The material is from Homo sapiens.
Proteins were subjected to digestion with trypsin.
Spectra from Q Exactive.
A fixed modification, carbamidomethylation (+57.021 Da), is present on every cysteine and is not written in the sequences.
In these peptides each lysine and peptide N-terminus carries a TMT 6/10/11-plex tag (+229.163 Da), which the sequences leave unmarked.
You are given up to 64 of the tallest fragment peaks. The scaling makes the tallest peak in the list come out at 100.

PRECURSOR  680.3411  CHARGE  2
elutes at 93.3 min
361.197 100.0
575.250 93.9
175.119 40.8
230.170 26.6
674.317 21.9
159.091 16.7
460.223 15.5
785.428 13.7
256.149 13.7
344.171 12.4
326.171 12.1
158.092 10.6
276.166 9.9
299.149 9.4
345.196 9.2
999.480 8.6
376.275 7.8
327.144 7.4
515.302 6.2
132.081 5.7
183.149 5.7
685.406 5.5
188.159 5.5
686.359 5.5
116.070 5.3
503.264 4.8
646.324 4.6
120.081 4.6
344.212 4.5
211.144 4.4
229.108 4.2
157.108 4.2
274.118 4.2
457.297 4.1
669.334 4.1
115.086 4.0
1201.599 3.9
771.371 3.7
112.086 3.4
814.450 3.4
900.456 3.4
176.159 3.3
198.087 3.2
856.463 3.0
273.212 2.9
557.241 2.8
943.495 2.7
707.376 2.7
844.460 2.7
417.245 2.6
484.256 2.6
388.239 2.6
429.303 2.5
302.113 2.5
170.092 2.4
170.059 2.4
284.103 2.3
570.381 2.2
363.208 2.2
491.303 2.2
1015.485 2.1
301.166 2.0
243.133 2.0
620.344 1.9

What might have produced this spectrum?
DDDVPLDWR
Match confidence: confident, 99%

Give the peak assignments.
112.09 = R-17 immonium; 157.11 = y(1)-18; 158.09 = y(1)-17; 159.09 = W immonium; 175.12 = y(1); 183.15 = internal PL-28; 211.14 = internal PL; 230.17 = cleaved tag; 274.12 = internal DW-28; 302.11 = internal DW; 326.17 = internal PLD; 344.17 = y(2)-17; 345.20 = b(1); 361.20 = y(2); 460.22 = b(2); 557.24 = b(3)-18; 575.25 = b(3); 646.32 = a(4); 669.33 = y(5)-17; 674.32 = b(4); 686.36 = y(5); 771.37 = b(5); 785.43 = y(6); 900.46 = y(7); 999.48 = b(7); 1015.49 = y(8)

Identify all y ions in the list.
y1, y2, y5, y6, y7 and y8.